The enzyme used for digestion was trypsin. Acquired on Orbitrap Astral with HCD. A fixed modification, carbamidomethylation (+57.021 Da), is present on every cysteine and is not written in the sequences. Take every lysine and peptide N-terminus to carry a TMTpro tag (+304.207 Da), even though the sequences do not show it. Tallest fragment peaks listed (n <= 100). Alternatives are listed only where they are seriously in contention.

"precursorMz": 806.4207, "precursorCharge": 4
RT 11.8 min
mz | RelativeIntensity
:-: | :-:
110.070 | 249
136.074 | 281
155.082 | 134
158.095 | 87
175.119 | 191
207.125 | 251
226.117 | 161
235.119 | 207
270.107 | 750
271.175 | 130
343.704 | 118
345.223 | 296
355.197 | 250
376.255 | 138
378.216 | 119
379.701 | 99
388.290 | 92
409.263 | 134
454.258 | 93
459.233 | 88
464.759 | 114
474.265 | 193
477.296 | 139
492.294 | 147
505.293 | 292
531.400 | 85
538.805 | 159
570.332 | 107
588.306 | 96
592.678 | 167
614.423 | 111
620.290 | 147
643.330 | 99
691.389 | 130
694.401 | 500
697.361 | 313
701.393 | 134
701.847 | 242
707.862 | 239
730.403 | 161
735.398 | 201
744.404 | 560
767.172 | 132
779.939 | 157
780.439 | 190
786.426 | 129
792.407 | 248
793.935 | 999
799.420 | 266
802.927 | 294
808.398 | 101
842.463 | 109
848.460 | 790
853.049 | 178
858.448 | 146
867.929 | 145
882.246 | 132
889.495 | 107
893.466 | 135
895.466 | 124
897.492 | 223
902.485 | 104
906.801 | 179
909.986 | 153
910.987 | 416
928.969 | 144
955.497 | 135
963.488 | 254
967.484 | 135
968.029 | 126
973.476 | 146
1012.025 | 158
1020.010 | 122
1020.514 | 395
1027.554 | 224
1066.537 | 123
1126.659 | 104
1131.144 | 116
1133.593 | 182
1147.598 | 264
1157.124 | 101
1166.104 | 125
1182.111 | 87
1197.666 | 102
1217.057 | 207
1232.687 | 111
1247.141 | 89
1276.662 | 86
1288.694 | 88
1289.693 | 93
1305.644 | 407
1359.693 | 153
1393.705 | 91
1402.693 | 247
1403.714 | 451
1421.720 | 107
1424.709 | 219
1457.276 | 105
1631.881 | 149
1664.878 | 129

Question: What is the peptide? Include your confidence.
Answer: AEPQYPIRPMVPHPGDIGDFINEGLR (0.99)

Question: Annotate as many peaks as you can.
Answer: {"110.070": "H immonium", "136.074": "Y immonium", "155.082": "PG internal", "158.095": "y1-NH3", "175.119": "y1", "207.125": "PH-CO internal", "226.117": "PQ internal", "235.119": "PH internal", "270.107": "PGD internal", "271.175": "y2-NH3", "345.223": "y3", "376.255": "b1", "474.265": "y4", "477.296": "a2", "505.293": "b2", "588.306": "y5", "694.401": "PIRPMV internal", "697.361": "b16 3+", "701.393": "y6", "701.847": "y13 2+", "730.403": "b4", "735.398": "b10-H2O 2+", "744.404": "b10 2+", "792.407": "b19 3+", "793.935": "b11 2+", "842.463": "b12 2+", "848.460": "y7", "893.466": "b5", "902.485": "b13-NH3 2+", "906.801": "y24 3+", "910.987": "b13 2+", "963.488": "y8", "1020.514": "y9", "1133.593": "y10", "1247.141": "y22 2+", "1305.644": "y12", "1359.693": "y24 2+", "1402.693": "y13"}